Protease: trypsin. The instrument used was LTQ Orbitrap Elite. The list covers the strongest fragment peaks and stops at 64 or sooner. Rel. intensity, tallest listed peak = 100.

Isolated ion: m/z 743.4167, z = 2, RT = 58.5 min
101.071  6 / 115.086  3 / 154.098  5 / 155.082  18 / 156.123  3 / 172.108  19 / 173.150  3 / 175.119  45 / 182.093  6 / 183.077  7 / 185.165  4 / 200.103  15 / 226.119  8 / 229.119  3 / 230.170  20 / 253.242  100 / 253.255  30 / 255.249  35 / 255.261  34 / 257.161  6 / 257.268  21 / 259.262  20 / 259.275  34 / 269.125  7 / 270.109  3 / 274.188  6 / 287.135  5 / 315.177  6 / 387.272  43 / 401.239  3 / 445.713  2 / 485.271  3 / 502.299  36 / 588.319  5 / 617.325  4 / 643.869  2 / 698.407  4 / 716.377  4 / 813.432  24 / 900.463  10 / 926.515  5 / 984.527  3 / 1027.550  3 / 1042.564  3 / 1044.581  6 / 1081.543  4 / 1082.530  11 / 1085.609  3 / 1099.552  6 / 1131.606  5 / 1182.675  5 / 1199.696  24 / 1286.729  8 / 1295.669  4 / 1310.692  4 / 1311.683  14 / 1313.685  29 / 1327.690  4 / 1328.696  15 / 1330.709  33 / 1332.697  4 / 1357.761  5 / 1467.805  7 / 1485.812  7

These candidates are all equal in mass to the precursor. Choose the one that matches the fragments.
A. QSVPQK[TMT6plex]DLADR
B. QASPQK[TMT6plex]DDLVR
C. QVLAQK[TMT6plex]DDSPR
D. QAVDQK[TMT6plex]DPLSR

B
The b and y ion matches total 2 for A, 13 for B, 2 for C and 5 for D.

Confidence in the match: high
Interpreted peaks: 101.07 (a1); 172.11 (a2); 175.12 (y1); 182.09 (b2-18); 183.08 (b2-17); 200.10 (b2); 230.17 (whole tag); 257.16 (y2-17); 269.13 (b3-18); 270.11 (b3-17); 274.19 (y2); 287.14 (b3); 387.27 (y3); 485.27 (y4-17); 502.30 (y4); 588.32 (internal K[TMT6plex]DD); 617.33 (y5); 643.87 (y9(2+)); 698.41 (internal PQK[TMT6plex]D); 716.38 (internal QK[TMT6plex]DD); 813.43 (internal PQK[TMT6plex]DD); 926.52 (internal PQK[TMT6plex]DDL); 984.53 (b7); 1081.54 (b8-18); 1082.53 (b8-17); 1085.61 (y7-17); 1099.55 (b8); 1182.68 (y8-17); 1199.70 (y8); 1286.73 (y9); 1357.76 (y10)